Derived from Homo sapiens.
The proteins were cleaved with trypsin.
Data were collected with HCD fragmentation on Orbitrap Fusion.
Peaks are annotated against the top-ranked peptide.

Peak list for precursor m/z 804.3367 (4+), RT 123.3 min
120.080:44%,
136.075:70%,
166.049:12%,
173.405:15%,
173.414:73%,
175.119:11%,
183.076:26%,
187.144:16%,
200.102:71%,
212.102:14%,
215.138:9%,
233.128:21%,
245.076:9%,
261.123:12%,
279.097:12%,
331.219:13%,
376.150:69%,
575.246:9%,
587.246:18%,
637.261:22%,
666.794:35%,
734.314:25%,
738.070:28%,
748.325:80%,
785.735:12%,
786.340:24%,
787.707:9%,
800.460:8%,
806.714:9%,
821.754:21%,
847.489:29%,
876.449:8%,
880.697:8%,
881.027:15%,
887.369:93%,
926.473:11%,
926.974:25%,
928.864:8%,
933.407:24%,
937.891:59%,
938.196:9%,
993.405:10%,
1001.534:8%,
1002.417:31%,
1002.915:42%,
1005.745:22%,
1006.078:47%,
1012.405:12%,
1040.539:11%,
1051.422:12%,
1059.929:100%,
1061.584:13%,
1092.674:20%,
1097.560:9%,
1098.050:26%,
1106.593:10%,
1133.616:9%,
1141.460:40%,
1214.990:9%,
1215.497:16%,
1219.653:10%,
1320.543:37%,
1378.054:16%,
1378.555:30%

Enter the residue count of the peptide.
26 residues in total.

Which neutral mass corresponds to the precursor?
3213.318 Da, i.e. (m/z − 1.00728) × 4.

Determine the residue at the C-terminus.
Arginine, i.e. R.

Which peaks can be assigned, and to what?
175.119 = y1, 331.219 = y2, 666.794 = y11^2+, 748.325 = y12^2+, 887.369 = y14^2+, 937.891 = y15^2+, 1002.417 = y16^2+, 1059.929 = y17^2+, 1141.460 = y18^2+, 1214.990 = y19^2+, 1320.543 = y21^2+, 880.697 = y21^3+, 1378.054 = y22^2+, 1005.745 = y24^3+, 200.102 = b2, 575.246 = b5, 786.340 = b7, 933.407 = b8, 993.405 = y16-18^2+, 1051.422 = y17-17^2+, 183.076 = b2-17, 212.102 = internal PN, 233.128 = internal PY-28, 245.076 = internal DE, 261.123 = internal PY, 279.097 = internal YD, 376.150 = internal PYD, 587.246 = internal PYDPN, 637.261 = internal PNFYD, 734.314 = internal PYDPNF, 120.080 = imm. F, 136.075 = imm. Y, 881.027 = y21^3+ M+1, 1002.915 = y16^2+ M+1, 1006.078 = y24^3+ M+1, 1215.497 = y19^2+ M+1, 1378.555 = y22^2+ M+1

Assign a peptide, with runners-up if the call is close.
#1 AQPYDPNFYDETYDYGGFTMMFDDRR: confident, 99%

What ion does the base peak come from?
m/z 1059.929 corresponds to y17^2+, i.e. the last 17 residues (DETYDYGGFTMMFDDRR), charge 2+.

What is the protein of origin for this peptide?
Heterogeneous nuclear ribonucleoprotein K (HNRNPK, P61978), residues 222 to 247.

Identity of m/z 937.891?
At m/z 937.891 the ion is y15^2+, which denotes the last 15 residues (TYDYGGFTMMFDDRR), charge 2+.